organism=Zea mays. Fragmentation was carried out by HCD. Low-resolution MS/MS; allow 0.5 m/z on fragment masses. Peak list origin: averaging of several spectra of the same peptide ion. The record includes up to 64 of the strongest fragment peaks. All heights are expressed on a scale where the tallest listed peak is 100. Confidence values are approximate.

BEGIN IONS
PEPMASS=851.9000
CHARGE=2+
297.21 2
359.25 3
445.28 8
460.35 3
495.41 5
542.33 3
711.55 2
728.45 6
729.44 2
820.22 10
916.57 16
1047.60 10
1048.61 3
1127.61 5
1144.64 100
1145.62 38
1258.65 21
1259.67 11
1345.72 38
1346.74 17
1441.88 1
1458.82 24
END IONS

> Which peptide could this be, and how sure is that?
PM[Oxidation]ISNPMSTYNLYR
Conf.: 0.99

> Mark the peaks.
445.28  b4
542.33  b5-NH3
711.55  y5-NH3
728.45  y5
729.44  y5 iso1
916.57  y7
1047.60  y8
1048.61  y8 iso1
1127.61  y9-NH3
1144.64  y9
1145.62  y9 iso1
1258.65  y10
1259.67  y10 iso1
1345.72  y11
1346.74  y11 iso1
1441.88  y12-NH3
1458.82  y12

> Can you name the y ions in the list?
y5, y7, y8, y9, y10, y11 and y12.

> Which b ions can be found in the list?
b4.